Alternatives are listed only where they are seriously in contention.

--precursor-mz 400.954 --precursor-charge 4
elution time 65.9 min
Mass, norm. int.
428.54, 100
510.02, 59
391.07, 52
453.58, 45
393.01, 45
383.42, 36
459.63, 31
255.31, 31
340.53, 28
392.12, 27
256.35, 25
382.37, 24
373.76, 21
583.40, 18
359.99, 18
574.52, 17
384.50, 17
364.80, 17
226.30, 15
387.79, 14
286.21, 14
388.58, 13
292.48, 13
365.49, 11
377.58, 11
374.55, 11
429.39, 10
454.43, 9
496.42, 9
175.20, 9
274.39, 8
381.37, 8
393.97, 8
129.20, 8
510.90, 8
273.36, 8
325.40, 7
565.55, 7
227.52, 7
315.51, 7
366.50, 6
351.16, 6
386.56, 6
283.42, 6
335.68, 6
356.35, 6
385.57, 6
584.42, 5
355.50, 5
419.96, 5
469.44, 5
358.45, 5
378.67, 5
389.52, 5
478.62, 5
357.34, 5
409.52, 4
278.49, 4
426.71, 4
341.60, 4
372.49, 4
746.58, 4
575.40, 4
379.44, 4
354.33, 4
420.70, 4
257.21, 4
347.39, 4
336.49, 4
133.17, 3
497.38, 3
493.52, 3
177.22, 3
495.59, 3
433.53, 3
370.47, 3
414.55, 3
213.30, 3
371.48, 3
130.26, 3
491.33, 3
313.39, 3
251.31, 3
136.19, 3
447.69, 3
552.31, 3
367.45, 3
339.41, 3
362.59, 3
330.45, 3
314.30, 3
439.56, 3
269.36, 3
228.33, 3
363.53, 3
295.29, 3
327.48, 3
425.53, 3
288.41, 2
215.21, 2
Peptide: KPVEEYANC(+57.02)HLAR(+14.02) (weak)
Peak identities:
- 136.19: imm. Y
- 226.30: b2+
- 286.21: y7+++
- 292.48: b5++
- 325.40: b3+
- 340.53: y8+++
- 373.76: b6++
- 383.42: y9+++
- 393.01: y6++
- 428.54: y7++
- 459.63: y11+++
- 510.02: y8++
- 574.52: y9++
- 583.40: b5+
- 584.42: b5+ isotope
- 746.58: b6+

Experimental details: Sample: Homo sapiens. The sample: material: carotid atherosclerotic plaque tissue; clinical group: carotid atherosclerosis; method: SDS-PAGE in-gel tryptic digest, label-free LC-MS/MS; fraction: gel band 7. Protease: trypsin. Fragmentation method: CID. Expect fragment mass errors of up to 0.5 m/z.